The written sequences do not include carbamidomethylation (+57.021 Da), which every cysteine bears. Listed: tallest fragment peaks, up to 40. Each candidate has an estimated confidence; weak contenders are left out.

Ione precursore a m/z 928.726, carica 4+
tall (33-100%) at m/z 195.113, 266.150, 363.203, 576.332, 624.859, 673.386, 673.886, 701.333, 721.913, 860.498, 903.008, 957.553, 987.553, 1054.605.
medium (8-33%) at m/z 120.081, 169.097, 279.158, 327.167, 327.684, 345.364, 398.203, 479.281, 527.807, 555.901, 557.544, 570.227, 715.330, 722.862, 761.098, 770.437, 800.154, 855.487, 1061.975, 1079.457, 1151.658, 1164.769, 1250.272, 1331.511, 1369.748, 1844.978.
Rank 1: APTGAPS(ph)PGPPS(ph)PGPVVLPAPPAPPPPPPPPPPLPPSR
Confidence: high
PTMs: phosphorylation on S7 and phosphorylation on S12 | Explained intensity: 58% | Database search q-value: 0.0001 | Protein: Widely-interspaced zinc finger motifs (Wiz, F6ZBR8) | Observed mass: 3710.875 Da | Order taken from the database: A1-P2, T3-G4, P6-G14, P15-A20, P21-A23, P31-R38
Annotation: 860.498 y8, 957.553 y9, 479.281 y9 2+, 1054.605 y10, 527.807 y10 2+, 1151.658 y11, 576.332 y11 2+, 624.859 y12 2+, 673.386 y13 2+, 721.913 y14 2+, 770.437 y15 2+, 903.008 y18 2+, 169.097 b2, 327.167 b4, 398.203 b5, 1331.511 b14, 1079.457 b12-H3PO4, 195.113 internal PP, 266.150 internal PAP, 363.203 internal PAPP

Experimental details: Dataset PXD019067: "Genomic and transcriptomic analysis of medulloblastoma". Organism of origin: Mus musculus. The study asks how loss of the nuclear-envelope phosphatase CTDNEP1 drives MYC-amplified medulloblastoma. Label-free phosphoproteomics compared primary cerebellar neural progenitor cells from Ctdnep1 conditional knockout mice with control mice to find candidate CTDNEP1 substrates. Sample conditions: material: cerebellar neural progenitor cells (primary culture); extract: phosphopeptides. The peptides result from digestion with trypsin. Source instrument: LTQ Orbitrap Elite.